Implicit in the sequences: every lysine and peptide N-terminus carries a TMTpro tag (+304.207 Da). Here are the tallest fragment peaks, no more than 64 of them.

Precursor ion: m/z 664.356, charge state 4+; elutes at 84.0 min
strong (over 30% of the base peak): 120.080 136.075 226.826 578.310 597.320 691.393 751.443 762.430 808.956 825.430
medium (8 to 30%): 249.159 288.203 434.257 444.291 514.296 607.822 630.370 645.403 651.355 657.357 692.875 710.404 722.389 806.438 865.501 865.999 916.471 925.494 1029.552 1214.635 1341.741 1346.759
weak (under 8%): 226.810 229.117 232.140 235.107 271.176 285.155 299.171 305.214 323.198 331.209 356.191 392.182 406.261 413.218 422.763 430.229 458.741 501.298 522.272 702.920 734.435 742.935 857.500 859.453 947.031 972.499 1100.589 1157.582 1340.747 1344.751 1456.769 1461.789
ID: EYIDFAGGIAVNALGHAHPELR
Chance of being right: 0.99
Modifications: only the fixed ones; Calculated monoisotopic mass: 2653.3937 Da; Explained intensity: 41%; Backbone bonds with an ion: 18 of 21; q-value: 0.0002; Precursor neutral mass: 2653.395 Da; Residues whose order the peaks leave open: P19-E20, L21-R22
Peak annotations: 120.08 imm(F), 136.08 imm(Y), 271.18 y2-NH3, 285.16 internal-AVN, 288.20 y2, 299.17 internal-NAL, 305.21 tag ion, 356.19 internal-AVNA, 392.18 internal-YID, 406.26 a1, 430.23 y7²⁺, 434.26 b1, 458.74 y8²⁺, 514.30 y4, 597.32 b2, 607.82 y11²⁺, 651.36 y5, 657.36 y12²⁺, 692.88 y13²⁺, 710.40 b3, 722.39 y6, 806.44 y16²⁺, 825.43 b4, 859.45 y7, 916.47 y8, 972.50 b5, 1029.55 y9, 1100.59 y10, 1157.58 b8, 1214.64 y11

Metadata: For digestion, trypsin was used. Spectra were acquired on Orbitrap Fusion Lumos.